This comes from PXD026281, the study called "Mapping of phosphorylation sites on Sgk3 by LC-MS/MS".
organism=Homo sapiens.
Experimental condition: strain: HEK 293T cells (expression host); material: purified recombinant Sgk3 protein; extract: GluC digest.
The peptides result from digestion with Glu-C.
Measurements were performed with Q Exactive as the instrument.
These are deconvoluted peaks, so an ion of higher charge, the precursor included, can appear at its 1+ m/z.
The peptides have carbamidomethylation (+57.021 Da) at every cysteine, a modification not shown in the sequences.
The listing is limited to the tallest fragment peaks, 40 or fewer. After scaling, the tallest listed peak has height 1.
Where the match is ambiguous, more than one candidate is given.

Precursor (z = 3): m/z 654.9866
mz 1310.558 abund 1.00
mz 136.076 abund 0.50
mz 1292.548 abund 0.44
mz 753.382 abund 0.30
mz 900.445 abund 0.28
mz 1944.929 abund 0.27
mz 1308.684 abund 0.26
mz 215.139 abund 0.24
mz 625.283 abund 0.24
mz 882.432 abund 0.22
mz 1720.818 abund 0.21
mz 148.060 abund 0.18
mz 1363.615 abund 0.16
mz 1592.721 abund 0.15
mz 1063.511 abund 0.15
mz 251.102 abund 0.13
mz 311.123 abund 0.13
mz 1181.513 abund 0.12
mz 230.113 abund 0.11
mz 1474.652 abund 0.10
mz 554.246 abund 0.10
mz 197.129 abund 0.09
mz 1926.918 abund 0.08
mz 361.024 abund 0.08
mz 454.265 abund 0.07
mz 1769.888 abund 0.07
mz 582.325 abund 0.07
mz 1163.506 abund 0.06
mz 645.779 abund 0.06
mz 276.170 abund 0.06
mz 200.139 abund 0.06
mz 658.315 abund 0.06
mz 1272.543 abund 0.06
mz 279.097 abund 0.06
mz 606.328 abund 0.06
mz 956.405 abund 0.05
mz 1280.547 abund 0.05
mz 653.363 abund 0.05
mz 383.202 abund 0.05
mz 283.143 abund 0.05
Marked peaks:
148.06,y1
311.12,y2
554.25,y4
625.28,y5
753.38,y6
1363.62,y11
1592.72,y13
1720.82,y14
900.45,b8
1063.51,b9
1474.65,y12-NH3
454.27,b4-H2O
582.33,b5-H2O
653.36,b6-H2O
882.43,b8-H2O
215.14,a2
200.14,int(KA)
230.11,int(TQ)
251.10,int(DY-CO)
276.17,int(FK)
279.10,int(DY)
136.08,immonium Y
Peptide: ELKTQANDYFKAKDYE
Reliability: very high, 99%
Lower-ranked matches: none found
Modified residues: none
Molecular formula: C88H131N21O30
Intensity explained: 55%
Bond coverage: 10 of 15
Protein: Serine/threonine-protein phosphatase 5 (PPP5C, P53041)
Residues the ladder does not order: E1-L2, T4-Q5, A6-D8, K13-D14